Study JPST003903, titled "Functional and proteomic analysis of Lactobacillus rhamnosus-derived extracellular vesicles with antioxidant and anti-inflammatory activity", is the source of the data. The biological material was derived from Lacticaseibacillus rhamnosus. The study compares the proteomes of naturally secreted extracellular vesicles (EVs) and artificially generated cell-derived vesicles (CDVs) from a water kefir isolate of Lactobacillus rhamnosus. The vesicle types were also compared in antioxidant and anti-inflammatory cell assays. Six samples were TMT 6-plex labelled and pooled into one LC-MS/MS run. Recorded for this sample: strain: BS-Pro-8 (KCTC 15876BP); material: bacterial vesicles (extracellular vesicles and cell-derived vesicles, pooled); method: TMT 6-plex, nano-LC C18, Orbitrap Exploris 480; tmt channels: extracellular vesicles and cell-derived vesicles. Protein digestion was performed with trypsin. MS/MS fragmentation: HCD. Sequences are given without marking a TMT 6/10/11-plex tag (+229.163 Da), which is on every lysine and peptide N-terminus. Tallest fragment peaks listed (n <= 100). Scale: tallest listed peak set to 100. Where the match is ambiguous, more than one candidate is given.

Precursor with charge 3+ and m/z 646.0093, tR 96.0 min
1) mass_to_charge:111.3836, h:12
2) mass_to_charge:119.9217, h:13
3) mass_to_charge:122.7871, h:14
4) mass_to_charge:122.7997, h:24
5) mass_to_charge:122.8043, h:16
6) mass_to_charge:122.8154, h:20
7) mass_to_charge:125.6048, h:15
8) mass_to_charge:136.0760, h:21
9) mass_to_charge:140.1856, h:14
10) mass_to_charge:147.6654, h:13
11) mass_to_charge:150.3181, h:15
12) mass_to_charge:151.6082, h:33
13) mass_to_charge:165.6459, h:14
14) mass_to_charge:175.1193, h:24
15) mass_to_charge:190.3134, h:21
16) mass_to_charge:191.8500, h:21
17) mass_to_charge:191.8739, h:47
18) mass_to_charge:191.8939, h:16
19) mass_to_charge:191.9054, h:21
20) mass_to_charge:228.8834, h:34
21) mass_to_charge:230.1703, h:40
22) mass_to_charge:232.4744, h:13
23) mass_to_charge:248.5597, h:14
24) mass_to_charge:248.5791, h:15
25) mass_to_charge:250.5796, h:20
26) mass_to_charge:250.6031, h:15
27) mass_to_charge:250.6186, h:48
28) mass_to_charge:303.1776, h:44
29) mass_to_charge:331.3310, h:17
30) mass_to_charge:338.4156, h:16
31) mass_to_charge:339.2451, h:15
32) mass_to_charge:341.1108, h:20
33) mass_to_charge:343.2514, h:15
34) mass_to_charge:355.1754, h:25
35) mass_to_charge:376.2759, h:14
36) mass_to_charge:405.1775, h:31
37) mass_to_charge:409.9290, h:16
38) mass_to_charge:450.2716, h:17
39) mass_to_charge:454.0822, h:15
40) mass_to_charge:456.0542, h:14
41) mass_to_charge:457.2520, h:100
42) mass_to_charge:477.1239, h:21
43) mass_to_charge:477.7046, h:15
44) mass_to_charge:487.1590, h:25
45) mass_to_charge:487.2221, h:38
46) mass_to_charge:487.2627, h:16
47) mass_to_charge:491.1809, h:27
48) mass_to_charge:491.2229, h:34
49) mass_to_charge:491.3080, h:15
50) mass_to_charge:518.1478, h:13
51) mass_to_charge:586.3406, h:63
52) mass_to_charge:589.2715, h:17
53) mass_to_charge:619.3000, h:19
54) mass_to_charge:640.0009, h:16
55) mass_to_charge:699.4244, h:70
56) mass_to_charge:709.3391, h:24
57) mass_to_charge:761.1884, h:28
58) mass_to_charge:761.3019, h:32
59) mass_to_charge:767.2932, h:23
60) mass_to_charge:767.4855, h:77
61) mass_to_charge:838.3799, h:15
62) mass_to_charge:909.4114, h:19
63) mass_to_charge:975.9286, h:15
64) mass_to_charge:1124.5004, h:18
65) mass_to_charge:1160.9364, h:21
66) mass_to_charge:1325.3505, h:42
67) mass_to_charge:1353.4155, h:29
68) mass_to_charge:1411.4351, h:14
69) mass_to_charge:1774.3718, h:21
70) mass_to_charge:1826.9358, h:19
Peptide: VAADLLSQAEHDPNAR
Estimated confidence: 0.99
PTMs: only the fixed ones
Monoisotopic mass: 1935.0013 Da
From protein: Histidinol dehydrogenase (hisD, A0AAC9LZW6)
Location: 248-263
Taxon: Lacticaseibacillus rhamnosus
Precursor neutral mass: 1935.006 Da
Order not fixed by the main ion series: V1-D4, S7-Q8, H11-D12, P13-A15
Peaks accounted for:
- y1, 175.1193
- y4, 457.2520
- y6, 709.3391
- y6²⁺, 355.1754
- y7, 838.3799
- y8, 909.4114
- y10, 1124.5004
- y11²⁺, 619.3000
- b4, 586.3406
- b5, 699.4244
- prec-H2O³⁺, 640.0009
- cleaved tag, 230.1703